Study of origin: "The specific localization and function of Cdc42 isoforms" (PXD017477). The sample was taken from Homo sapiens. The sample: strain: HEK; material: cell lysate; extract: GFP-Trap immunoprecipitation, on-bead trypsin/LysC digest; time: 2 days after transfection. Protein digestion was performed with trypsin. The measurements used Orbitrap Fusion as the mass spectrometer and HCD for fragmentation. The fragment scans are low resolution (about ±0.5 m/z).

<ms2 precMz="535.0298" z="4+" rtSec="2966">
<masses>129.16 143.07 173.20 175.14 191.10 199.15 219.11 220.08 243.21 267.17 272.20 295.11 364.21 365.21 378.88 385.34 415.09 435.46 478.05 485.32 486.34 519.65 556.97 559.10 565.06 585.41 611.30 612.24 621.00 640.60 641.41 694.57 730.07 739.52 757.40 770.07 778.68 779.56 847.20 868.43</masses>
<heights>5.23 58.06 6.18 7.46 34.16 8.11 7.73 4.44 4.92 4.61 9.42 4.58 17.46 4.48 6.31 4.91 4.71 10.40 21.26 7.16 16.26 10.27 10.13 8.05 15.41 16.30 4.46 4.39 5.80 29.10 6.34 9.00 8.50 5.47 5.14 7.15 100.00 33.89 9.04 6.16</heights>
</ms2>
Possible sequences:
  SMPEHPAFQNELGIAALRR, probability 99%
PTMs: none
Error: +0.1 ppm
Share of listed intensity explained: 47%
Bond coverage: 10 of 18
From protein: TBC1 domain family member 9B (TBC1D9B, Q66K14)
Position in protein: 560-578
Neutral mass: 2136.090 Da
Order not shown by the fragments: S1-M2, P3-E4, N10-E11, G13-R18
Explained peaks: {"y1": 175.14, "a2": 191.10, "b2": 219.11, "y7^2": 378.88, "y8^2": 435.46, "y14^3": 519.65, "y10^2": 556.97, "y11^2": 621.00, "y17^3": 640.60, "y12^2": 694.57, "y13^2": 730.07, "y7-NH3": 739.52, "y14^2": 778.68, "y15^2": 847.20}